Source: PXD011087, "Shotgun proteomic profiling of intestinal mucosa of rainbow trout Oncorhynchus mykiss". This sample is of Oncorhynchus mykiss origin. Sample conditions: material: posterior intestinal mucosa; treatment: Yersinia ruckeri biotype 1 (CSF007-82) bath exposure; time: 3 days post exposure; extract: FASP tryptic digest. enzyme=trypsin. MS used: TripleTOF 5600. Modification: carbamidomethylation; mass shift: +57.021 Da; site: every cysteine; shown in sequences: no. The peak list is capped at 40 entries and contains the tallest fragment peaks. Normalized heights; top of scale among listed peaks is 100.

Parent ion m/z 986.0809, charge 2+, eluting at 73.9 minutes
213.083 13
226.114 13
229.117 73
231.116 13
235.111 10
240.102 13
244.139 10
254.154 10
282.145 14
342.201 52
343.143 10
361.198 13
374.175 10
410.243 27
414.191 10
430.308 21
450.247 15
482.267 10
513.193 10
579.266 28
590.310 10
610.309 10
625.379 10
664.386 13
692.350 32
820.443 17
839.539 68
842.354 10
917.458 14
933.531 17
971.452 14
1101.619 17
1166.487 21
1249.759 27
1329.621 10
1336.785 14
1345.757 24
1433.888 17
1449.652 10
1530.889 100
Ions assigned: 229.117 b2; 282.145 internal PPS; 342.201 b3; 410.243 internal IPQA; 430.308 y4; 625.379 y12^2; 839.539 y8; 1249.759 y12; 1336.785 y13; 1530.889 y15
Putative IDs:
1. VELVPPSPAEIPQAIIGIK | 90%
Molecular formula: C92H155N21O26 | Calculated monoisotopic mass: 1970.1452 Da | Error: +1.0 ppm | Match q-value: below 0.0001 | Precursor neutral mass: 1970.147 Da | Order not fixed by the main ion series: V1-E2, P8-I11, P12-I15, I16-K19